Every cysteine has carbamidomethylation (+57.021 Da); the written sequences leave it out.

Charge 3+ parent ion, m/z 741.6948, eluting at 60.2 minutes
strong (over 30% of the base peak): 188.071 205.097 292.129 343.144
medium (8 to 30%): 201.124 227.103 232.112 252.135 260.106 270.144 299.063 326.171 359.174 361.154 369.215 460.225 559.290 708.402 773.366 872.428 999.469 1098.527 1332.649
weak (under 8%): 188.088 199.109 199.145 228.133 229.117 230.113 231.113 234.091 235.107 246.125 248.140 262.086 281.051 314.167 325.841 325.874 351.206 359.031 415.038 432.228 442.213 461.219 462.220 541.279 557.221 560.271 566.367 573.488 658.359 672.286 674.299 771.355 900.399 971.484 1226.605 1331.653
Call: VTCVVVDISKDDPEVQFSW
Conf.: 90%
Chemical formula: C99H151N23O33S
Calculated mass: 2222.0565 Da
Precursor error: +2.7 ppm
Intensity explained: 37%
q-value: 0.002
Cleavage: one end was not made by the enzyme
Matched peaks: 205.097 [y1] | 292.129 [y2] | 201.124 [b2] | 361.154 [b3] | 460.225 [b4] | 559.290 [b5] | 658.359 [b6] | 1331.653 [b12] | 343.144 [b3-H2O] | 442.213 [b4-H2O] | 541.279 [b5-H2O] | 432.228 [a4] | 326.171 [int PEV] | 359.174 [int CVV]

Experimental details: Proteins were digested with trypsin. Precursors were fragmented using HCD; instrument: Q Exactive.